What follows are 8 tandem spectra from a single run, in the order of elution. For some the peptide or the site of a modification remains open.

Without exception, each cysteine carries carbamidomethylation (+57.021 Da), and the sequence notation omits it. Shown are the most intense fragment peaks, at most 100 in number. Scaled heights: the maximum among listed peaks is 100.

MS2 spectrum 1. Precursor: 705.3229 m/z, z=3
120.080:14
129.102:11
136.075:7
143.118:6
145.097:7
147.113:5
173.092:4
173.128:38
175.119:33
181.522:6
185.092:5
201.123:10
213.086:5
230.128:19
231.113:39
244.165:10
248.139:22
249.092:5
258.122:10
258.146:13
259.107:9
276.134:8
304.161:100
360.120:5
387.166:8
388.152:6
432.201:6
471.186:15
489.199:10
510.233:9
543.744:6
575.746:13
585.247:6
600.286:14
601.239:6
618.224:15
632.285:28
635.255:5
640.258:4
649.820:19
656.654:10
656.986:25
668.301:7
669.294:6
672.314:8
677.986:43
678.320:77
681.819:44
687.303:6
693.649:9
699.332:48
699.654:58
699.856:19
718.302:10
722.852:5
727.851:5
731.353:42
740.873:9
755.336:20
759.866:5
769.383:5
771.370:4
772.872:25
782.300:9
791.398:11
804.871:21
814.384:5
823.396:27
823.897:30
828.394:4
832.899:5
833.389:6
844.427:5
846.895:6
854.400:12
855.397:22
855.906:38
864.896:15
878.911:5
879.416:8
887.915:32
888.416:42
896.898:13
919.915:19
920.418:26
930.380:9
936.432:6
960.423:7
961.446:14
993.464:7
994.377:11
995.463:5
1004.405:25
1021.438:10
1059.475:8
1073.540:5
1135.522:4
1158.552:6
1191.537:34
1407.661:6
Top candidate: QFETM[Oxidation]VVLRPDM[Oxidation]SEDER (prob. 0.99)
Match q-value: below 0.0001
Observed mass: 2112.947 Da
Fragment matches: 304.161 (y2+), 699.654 (precursor-NH3+++), 681.819 (y11++), 888.416 (y15-CH4SO++ M+1), 731.353 (y12++), 855.906 (y14++ M+1), 175.119 (y1+), 887.915 (y15-CH4SO++), 823.897 (y14-CH4SO++ M+1), 632.285 (y10++), 823.396 (y14-CH4SO++), 920.418 (y15++ M+1), 772.872 (y13-CH4SO++), 248.139 (a2+), 855.397 (y14++), 804.871 (y13++), 919.915 (y15++), 649.820 (y11-CH4SO++), 600.286 (y10-CH4SO++), 120.080 (imm F), 575.746 (y9++), 896.898 (b15-H2O++), 994.377 (y8+), 258.122 (b2-H2O+), 489.199 (b4-NH3+), 718.302 (y6-CH4SO+), 930.380 (y8-CH4SO+), 782.300 (y6+), 259.107 (b2-NH3+), 276.134 (b2+), 387.166 (b3-H2O+), 388.152 (b3-NH3+), 833.389 (b7-H2O+), 543.744 (y9-CH4SO++), 360.120 (int(PDM[Oxidation]))

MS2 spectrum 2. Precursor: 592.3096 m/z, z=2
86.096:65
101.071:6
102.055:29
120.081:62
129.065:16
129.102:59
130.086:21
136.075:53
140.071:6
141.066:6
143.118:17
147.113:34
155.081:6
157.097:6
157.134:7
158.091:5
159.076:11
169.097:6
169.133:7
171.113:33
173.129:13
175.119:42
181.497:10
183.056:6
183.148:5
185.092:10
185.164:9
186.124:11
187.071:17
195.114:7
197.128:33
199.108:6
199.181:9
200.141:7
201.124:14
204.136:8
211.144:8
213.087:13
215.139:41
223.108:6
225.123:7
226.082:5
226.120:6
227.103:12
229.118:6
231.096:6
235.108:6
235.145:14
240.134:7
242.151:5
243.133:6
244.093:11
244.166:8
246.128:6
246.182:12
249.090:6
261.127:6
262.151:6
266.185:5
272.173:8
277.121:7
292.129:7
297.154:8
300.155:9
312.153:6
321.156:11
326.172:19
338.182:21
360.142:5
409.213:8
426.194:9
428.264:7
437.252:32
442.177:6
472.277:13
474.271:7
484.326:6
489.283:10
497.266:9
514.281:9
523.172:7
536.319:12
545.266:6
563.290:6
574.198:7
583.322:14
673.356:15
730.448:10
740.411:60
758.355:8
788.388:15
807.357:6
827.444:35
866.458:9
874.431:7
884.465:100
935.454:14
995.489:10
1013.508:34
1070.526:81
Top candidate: LGEGSFGVVYR (prob. 0.99)
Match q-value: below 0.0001
Observed mass: 1182.605 Da
Fragment matches: 884.465 (y8+), 1070.526 (y10+), 86.096 (imm L/I), 120.081 (imm F), 740.411 (y6+), 129.102 (int(GV-CO)), 136.075 (imm Y), 175.119 (y1+), 827.444 (y7+), 1013.508 (y9+), 171.113 (b2+), 437.252 (y3+), 102.055 (imm E), 338.182 (y2+), 143.118 (a2+), 187.071 (int(GE)), 536.319 (y4+), 159.076 (int(GE-CO)), 244.093 (int(GEG)), 321.156 (y2-NH3+), 995.489 (y9-H2O+), 300.155 (b3+), 866.458 (y8-H2O+), 426.194 (b5-H2O+), 292.129 (int(GSF)), 235.108 (int(SF)), 157.097 (int(GV)), 226.082 (int(GEG-H2O)), 158.091 (y1-NH3+)

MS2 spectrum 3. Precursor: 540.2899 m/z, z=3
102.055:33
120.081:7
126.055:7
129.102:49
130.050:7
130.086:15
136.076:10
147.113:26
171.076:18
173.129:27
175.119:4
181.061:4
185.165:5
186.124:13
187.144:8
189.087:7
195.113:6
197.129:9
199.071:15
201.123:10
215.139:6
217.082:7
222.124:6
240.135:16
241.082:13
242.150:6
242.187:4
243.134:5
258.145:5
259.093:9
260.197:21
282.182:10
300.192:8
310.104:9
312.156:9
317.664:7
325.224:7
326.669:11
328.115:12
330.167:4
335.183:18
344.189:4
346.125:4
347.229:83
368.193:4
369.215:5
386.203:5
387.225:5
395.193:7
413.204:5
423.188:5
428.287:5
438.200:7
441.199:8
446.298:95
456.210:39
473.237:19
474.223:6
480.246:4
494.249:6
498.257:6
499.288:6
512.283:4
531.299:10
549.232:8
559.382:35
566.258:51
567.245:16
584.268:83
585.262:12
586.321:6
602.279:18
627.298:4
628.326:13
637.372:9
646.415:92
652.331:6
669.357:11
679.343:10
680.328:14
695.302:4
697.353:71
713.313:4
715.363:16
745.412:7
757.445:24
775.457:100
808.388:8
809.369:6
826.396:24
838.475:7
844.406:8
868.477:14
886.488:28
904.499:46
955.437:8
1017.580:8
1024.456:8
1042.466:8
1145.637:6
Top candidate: ESEKQIEESIVSLK (prob. 0.99)
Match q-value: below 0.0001
Observed mass: 1617.848 Da
Fragment matches: 775.457 (y7+), 446.298 (y4+), 646.415 (y6+), 347.229 (y3+), 584.268 (b5-H2O+), 697.353 (b6-H2O+), 129.102 (y1-H2O+), 904.499 (y8+), 456.210 (b4-H2O+), 559.382 (y5+), 102.055 (a1+), 886.488 (y8-H2O+), 173.129 (int(SI-CO)), 147.113 (y1+), 757.445 (y7-H2O+), 826.396 (b7-H2O+), 260.197 (y2+), 473.237 (int(SEKQ)), 602.279 (b5+), 715.363 (b6+), 240.135 (int(EK-H2O)), 199.071 (b2-H2O+), 130.086 (y1-NH3+), 241.082 (int(EE-H2O)), 328.115 (b3-H2O+), 201.123 (int(SI)), 282.182 (int(SIV-H2O)), 259.093 (int(EE)), 637.372 (y11++), 312.156 (int(ESI-H2O)), 1017.580 (y9+), 300.192 (int(SIV)), 955.437 (b8-H2O+), 844.406 (b7+), 1042.466 (b9-H2O+), 745.412 (y13++), 217.082 (b2+), 189.087 (a2+), 499.288 (int(EKQI)), 242.150 (int(QI)), 474.223 (b4+), 1145.637 (y10+), 215.139 (y4-NH3++), 243.134 (int(IE)), 428.287 (y4-H2O+), 387.225 (int(SIVS)), 386.203 (int(EKQ)), 258.145 (int(EK)), 346.125 (b3+), 330.167 (int(ESI)), 368.193 (int(EKQ-H2O)), 242.187 (y2-H2O+)

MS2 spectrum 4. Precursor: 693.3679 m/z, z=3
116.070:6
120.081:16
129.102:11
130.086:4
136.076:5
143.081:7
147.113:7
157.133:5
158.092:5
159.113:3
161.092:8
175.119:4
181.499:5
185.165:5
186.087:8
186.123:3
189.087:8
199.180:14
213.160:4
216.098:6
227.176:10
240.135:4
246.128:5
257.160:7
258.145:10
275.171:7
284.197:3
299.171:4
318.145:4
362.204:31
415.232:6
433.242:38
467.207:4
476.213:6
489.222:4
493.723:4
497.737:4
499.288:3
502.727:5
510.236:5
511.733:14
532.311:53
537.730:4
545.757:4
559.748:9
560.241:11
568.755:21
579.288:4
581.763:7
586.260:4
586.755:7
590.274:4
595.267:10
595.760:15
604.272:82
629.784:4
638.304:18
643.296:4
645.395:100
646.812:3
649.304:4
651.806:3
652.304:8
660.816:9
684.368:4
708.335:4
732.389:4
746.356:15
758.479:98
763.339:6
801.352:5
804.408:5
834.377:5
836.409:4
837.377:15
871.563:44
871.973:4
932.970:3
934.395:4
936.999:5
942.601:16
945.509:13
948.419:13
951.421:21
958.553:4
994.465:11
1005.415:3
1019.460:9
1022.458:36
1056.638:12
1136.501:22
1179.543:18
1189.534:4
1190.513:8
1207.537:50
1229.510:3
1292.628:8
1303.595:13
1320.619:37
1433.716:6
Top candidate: STFSREENANALILVASQK (prob. 0.99)
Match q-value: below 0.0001
Observed mass: 2077.082 Da
Fragment matches: 645.395 (y6+), 758.479 (y7+), 604.272 (b11++), 532.311 (y5+), 1207.537 (b11+), 871.563 (y8+), 433.242 (y4+), 1320.619 (b12+), 1022.458 (b9+), 362.204 (y3+), 1136.501 (b10+), 951.421 (b8+), 568.755 (b10++), 1179.543 (a11+), 120.081 (imm F), 942.601 (y9+), 595.760 (b11-NH3++), 837.377 (b7+), 199.180 (int(LI-CO)), 511.733 (b9++), 1303.595 (b12-NH3+), 945.509 (y17++), 1056.638 (y10+), 129.102 (y1-H2O+), 994.465 (a9+), 560.241 (b10-NH3++), 258.145 (y2-NH3+), 595.267 (b11-H2O++), 227.176 (int(LI)), 559.748 (b10-H2O++), 660.816 (b12++), 1292.628 (a12+), 189.087 (b2+), 186.087 (int(NA)), 652.304 (b12-NH3++), 161.092 (a2+), 1190.513 (b11-NH3+), 147.113 (y1+), 257.160 (y2-H2O+), 275.171 (y2+), 1433.716 (b13+), 476.213 (b8++), 415.232 (y4-H2O+), 216.098 (int(SQ)), 158.092 (int(NA-CO)), 502.727 (b9-H2O++), 185.165 (int(LV-CO)), 936.999 (y17-NH3++), 318.145 (b3-H2O+), 467.207 (b8-H2O++), 1189.534 (b11-H2O+), 871.973 (y16++), 299.171 (int(NAL)), 130.086 (y1-NH3+), 708.335 (b6+), 579.288 (b5+), 934.395 (b8-NH3+), 213.160 (int(LV)), 284.197 (int(LVA)), 651.806 (b12-H2O++)

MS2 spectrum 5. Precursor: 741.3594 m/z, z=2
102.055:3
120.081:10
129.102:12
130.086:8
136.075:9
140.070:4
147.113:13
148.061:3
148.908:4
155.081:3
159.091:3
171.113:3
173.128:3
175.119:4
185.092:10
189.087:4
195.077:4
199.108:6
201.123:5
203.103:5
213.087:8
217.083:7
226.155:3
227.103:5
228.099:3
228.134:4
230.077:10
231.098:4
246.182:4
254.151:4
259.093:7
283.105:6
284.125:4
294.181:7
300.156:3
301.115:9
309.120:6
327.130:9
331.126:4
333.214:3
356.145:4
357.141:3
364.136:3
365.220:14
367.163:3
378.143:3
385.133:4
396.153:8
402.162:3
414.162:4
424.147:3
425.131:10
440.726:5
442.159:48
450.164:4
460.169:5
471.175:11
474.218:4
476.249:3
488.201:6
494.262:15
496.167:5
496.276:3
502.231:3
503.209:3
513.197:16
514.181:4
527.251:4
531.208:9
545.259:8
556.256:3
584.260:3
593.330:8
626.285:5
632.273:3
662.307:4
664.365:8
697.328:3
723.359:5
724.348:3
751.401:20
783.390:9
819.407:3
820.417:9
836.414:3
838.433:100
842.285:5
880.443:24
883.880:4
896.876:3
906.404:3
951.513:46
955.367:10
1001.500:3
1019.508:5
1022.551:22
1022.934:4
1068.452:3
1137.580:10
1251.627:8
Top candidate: ETNDAISSAVEAFK (prob. 0.99)
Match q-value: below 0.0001
Observed mass: 1480.704 Da
Fragment matches: 838.433 (y8+), 442.159 (b4-H2O+), 951.513 (y9+), 1022.551 (y10+), 751.401 (y7+), 513.197 (b5-H2O+), 494.262 (y4+), 365.220 (y3+), 147.113 (y1+), 129.102 (y1-H2O+), 120.081 (imm F), 1137.580 (y11+), 230.077 (int(ND)), 531.208 (b5+), 327.130 (b3-H2O+), 301.115 (int(NDA)), 820.417 (y8-H2O+), 1251.627 (y12+), 213.087 (b2-H2O+), 130.086 (y1-NH3+), 664.365 (y6+), 593.330 (y5+), 294.181 (y2+), 203.103 (a2+), 460.169 (b4+), 201.123 (int(IS)), 626.285 (b6-H2O+), 231.098 (b2+), 331.126 (int(TND)), 514.181 (b5-NH3+), 476.249 (y4-H2O+), 402.162 (int(TNDA)), 300.156 (int(DAI)), 503.209 (a5+), 102.055 (a1+), 173.128 (int(IS-CO)), 171.113 (int(AV))

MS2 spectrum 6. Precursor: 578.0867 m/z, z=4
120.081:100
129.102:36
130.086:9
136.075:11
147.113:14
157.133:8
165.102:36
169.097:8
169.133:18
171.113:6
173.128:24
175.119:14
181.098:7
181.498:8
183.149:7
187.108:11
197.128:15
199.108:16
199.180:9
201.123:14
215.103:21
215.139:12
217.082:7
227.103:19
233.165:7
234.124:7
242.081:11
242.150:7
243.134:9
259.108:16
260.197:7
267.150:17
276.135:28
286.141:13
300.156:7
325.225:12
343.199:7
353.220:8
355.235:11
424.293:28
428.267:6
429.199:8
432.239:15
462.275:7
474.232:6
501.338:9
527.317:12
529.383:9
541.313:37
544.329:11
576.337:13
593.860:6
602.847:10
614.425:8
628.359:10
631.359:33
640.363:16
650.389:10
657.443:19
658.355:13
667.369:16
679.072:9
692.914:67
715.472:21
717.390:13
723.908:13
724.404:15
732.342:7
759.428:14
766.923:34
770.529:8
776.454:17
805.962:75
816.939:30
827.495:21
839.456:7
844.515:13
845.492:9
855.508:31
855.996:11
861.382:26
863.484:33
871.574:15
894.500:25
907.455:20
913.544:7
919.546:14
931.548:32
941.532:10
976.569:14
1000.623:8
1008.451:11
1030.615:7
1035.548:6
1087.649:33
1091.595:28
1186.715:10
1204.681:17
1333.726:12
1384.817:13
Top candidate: no peptide assigned
Observed mass: 2308.318 Da
Part of the spectrum fits: VDAIELDLSSLDSVKK, 3+, precursor 577.98. Ions: 147.113 (y1+), 215.103 (b2+), 286.141 (b3+), 576.337 (y5+), 776.454 (y7+), 863.484 (y8+), 976.569 (y9+), 1091.595 (y10+), 1204.681 (y11+), 1333.726 (y12+)

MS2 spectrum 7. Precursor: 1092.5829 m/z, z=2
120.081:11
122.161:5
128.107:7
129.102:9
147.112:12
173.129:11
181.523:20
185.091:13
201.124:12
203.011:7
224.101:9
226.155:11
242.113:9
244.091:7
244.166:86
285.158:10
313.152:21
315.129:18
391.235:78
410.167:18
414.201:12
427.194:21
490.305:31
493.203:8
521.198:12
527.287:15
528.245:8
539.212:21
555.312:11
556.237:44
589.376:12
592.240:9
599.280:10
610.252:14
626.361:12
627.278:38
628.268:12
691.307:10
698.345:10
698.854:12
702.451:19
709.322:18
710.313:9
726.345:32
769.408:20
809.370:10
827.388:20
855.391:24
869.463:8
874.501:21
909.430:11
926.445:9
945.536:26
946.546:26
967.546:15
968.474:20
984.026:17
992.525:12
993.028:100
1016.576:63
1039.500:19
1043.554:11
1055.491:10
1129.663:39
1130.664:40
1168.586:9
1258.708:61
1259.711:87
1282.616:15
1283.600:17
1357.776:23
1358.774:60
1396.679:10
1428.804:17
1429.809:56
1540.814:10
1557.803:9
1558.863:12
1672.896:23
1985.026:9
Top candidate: VTPSGANEAVEIAAGDLVVFPK (prob. 0.99)
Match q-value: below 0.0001
Observed mass: 2183.151 Da
Fragment matches: 1259.711 (y12+ M+1), 244.166 (y2+), 391.235 (y3+), 1016.576 (y10+), 1258.708 (y12+), 556.237 (int(PSGANE)), 1130.664 (y11+ M+1), 1129.663 (y11+), 490.305 (y4+), 946.546 (y9+ M+1), 945.536 (y9+), 1357.776 (y13+), 874.501 (y8+), 313.152 (int(PSGA)), 427.194 (int(PSGAN)), 827.388 (b9+), 702.451 (y6+), 315.129 (int(ANE)), 1428.804 (y14+), 984.026 (y20-NH3++), 992.525 (y20++), 414.201 (int(NEAV)), 201.124 (b2+), 589.376 (y5+), 147.112 (y1+), 909.430 (b10-NH3+), 120.081 (imm F), 173.129 (a2+), 226.155 (y2-H2O+), 1540.814 (y15-NH3+), 809.370 (b9-H2O+), 1055.491 (b11+), 129.102 (y1-H2O+), 926.445 (b10+), 1168.586 (b12+), 224.101 (int(PSG-H2O)), 242.113 (int(PSG)), 244.091 (int(AGD))

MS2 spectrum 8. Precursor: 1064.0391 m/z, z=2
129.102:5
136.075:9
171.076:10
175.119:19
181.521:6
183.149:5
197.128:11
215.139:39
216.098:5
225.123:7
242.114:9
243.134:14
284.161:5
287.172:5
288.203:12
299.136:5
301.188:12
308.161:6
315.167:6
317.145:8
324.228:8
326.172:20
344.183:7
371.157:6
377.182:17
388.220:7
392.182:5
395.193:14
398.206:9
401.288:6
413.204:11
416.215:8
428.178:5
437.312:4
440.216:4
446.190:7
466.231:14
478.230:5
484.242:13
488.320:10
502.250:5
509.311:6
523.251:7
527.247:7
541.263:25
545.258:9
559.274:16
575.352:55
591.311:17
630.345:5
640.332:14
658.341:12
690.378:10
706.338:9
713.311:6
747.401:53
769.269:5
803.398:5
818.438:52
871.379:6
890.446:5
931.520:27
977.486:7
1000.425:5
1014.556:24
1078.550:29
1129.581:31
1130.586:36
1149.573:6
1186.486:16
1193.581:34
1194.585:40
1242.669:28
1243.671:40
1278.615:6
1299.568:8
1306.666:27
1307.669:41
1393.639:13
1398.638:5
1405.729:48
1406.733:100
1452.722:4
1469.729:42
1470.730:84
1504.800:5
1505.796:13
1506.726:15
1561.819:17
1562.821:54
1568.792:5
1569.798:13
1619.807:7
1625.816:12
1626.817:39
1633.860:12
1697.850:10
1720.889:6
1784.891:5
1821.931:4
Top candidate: EITSAGVYLDM[Oxidation]LAGDSSILR (prob. 0.99)
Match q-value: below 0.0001
Observed mass: 2126.064 Da
Fragment matches: 575.352 (y5+), 747.401 (y7+), 818.438 (y8+), 1405.729 (y13-CH4SO+), 1469.729 (y13+), 1307.669 (y12+ M+1), 1243.671 (y12-CH4SO+ M+1), 1194.585 (y11+ M+1), 215.139 (a2+), 1130.586 (y11-CH4SO+ M+1), 1193.581 (y11+), 1129.581 (y11-CH4SO+), 1078.550 (y10+), 1242.669 (y12-CH4SO+), 1306.666 (y12+), 931.520 (y9+), 541.263 (b6-H2O+), 1014.556 (y10-CH4SO+), 326.172 (b3-H2O+), 175.119 (y1+), 1561.819 (y15-CH4SO+), 559.274 (b6+), 243.134 (b2+), 640.332 (b7-H2O+), 484.242 (b5-H2O+), 1625.816 (y15+), 658.341 (b7+), 288.203 (y2+), 413.204 (b4-H2O+), 488.320 (y4+), 690.378 (y6+), 136.075 (imm Y), 317.145 (int(TSAG)), 225.123 (b2-H2O+), 344.183 (b3+), 315.167 (int(SAGV)), 401.288 (y3+), 1504.800 (y14-CH4SO+), 1568.792 (y14+), 216.098 (int(SAG)), 630.345 (a7+), 392.182 (int(YLD)), 803.398 (b8-H2O+), 502.250 (b5+)

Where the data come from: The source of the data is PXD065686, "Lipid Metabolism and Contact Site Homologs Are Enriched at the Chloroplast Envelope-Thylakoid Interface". In terms of species, the sample is from Lathyrus oleraceus. Digestion enzyme: trypsin. Source instrument: Orbitrap Eclipse.